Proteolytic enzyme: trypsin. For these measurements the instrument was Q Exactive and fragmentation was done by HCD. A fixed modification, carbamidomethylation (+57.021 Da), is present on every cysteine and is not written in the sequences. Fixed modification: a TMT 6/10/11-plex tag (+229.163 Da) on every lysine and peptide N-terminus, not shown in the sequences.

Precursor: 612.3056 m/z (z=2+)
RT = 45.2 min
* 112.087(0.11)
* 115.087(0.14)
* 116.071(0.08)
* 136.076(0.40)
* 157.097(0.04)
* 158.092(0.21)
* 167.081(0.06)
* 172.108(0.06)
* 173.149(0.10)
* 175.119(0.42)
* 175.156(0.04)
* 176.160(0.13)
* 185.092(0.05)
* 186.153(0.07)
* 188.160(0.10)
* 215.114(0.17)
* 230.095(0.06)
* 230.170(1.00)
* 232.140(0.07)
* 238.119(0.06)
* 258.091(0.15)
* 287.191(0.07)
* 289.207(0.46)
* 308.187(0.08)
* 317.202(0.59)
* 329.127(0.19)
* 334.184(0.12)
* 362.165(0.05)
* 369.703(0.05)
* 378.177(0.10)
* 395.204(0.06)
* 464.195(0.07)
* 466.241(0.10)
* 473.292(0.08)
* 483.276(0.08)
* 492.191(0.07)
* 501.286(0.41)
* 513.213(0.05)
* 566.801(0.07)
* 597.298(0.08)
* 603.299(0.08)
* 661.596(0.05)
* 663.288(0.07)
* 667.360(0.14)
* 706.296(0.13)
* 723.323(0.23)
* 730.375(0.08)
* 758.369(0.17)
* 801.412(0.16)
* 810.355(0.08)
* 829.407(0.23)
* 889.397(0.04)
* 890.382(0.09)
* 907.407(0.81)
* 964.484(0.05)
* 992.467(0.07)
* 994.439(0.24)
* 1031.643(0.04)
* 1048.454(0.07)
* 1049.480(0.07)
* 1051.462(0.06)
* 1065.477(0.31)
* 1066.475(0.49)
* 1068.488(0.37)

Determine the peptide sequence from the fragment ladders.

The precursor's neutral mass is 1222.597 Da, given m/z 612.3056 and charge 2+.

y-ion series, C-terminus onward, starting at 19.018 (water plus a proton):
y1 175.119: +156.101 = R
y2 232.140: +57.021 = G
y3 395.204: +163.064 = Y
y4 466.241: +71.037 = A
y6 723.323: +257.082 = maybe C(+57.02) + P, or E + Q; order not shown
y7 810.355: +87.032 = S
y8 907.407: +97.052 = P
From: last y ion; to: whole peptide (MH+); difference: 316.20 = S with the terminal +229.16

The b ions, taken from the N-terminus, build up from a proton (1.007):
b1 317.202: +316.195 = S with the terminal +229.16
b3 501.286: +184.084 = maybe P + S; order not shown
b5 758.369: +257.083 = maybe C(+57.02) + P, or E + Q; order not shown
b6 829.407: +71.038 = A
b7 992.467: +163.060 = Y
The gap from the last b ion to the whole peptide (MH+, less water) is 213.13, which corresponds to maybe G + R, or N + V; order not shown

Partial sequence: SPS[257.083]AYGR.

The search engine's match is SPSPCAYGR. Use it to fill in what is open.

PC[Carbamidomethyl] accounts for the 257.083 gap (calc. 257.083).
Total: 1222.597 Da calculated, 1222.597 Da from the precursor.

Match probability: 99%
Fragment annotation:
Imm-R-NH3: 112.087
Imm-Y: 136.076
PS-CO internal: 157.097
y1-NH3: 158.092
PS-H2O internal: 167.081
y1: 175.119
PS internal: 185.092
y2-NH3: 215.114
PC-CO internal: 230.095
tag ion: 230.170
y2: 232.140
PC internal: 258.091
a1: 289.207
b1: 317.202
PCA internal: 329.127
y6++: 362.165
y3-NH3: 378.177
y3: 395.204
y4: 466.241
a3: 473.292
b3-H2O: 483.276
PCAY internal: 492.191
b3: 501.286
PSPCA internal: 513.213
precursor-H2O++: 603.299
y6-NH3: 706.296
y6: 723.323
a5: 730.375
b5: 758.369
a6: 801.412
y7: 810.355
b6: 829.407
y8-H2O: 889.397
y8-NH3: 890.382
y8: 907.407
b7: 992.467